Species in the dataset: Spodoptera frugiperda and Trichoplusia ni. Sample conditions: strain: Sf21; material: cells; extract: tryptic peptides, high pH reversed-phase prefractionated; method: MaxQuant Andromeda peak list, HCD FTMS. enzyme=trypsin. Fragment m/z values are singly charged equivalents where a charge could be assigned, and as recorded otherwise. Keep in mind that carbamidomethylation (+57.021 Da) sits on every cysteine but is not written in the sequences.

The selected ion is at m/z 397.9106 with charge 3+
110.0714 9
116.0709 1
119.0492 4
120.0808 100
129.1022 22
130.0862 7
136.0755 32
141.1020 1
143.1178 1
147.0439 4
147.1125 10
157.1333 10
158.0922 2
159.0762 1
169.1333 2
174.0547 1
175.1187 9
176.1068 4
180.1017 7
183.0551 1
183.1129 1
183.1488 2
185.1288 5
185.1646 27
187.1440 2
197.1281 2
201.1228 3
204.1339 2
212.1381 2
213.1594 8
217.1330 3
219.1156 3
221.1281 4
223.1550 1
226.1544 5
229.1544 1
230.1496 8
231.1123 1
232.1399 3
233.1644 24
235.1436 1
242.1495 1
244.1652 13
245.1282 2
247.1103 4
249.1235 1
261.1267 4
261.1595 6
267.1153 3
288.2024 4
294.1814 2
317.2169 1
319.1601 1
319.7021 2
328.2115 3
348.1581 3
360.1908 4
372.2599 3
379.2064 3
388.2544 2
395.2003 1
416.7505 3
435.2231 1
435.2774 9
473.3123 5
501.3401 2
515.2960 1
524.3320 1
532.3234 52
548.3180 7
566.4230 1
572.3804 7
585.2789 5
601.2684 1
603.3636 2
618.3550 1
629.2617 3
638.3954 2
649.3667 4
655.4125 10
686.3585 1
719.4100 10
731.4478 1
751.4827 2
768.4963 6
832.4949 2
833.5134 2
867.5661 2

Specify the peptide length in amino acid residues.
The peptide has 10 residues.

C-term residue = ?
Lysine [K].

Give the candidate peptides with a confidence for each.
{"FIVIM[+15.9949]VTKPK": "99%"}

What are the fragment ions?
120.0808	imm F
129.1022	y1-H2O
130.0862	y1-NH3
147.1125	y1
226.1544	y2-H2O
233.1644	a2
244.1652	y2
261.1595	b2
348.1581	internal-M[+15.9949]VT
372.2599	y3
416.7505	y7^2
473.3123	b4
572.3804	y5
655.4125	y6-CH4SO
719.4100	b6
768.4963	y7-CH4SO
832.4949	y7
867.5661	y8-CH4SO

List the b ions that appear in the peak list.
b2, b4 and b6.

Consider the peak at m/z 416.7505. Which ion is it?
The ion observed at m/z 416.7505 is y7^2. It represents the last 7 residues (IMVTKPK), charge 2+.

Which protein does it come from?
UV excision repair protein RAD23 (LOC118267122, A0A2H1W996, Spodoptera frugiperda), residues 68 to 77 (shared; other genes: 1).